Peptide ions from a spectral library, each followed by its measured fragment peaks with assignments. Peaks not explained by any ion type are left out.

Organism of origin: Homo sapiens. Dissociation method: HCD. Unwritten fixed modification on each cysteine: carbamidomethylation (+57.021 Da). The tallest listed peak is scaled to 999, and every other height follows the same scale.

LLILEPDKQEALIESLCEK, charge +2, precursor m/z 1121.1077
1) 199.181 / 226 a(2)
2) 227.175 / 603 b(2)
3) 258.144 / 141 y(2)-H2O
4) 276.158 / 144 y(2)
5) 340.260 / 441 b(3)
6) 436.187 / 273 y(3)
7) 469.302 / 286 internal LILE
8) 636.303 / 285 y(5)
9) 765.348 / 318 y(6)
10) 830.416 / 304 y(14)^2
11) 878.432 / 217 y(7)
12) 951.484 / 236 y(16)^2
13) 991.518 / 165 y(8)
14) 1062.561 / 170 y(9)
15) 1112.611 / 143 precursor-NH3^2
16) 1191.602 / 171 y(10)
17) 1319.664 / 139 y(11)
18) 1447.753 / 149 y(12)
19) 1659.831 / 999 y(14)
20) 1788.864 / 191 y(15)
Assignment confidence: 99%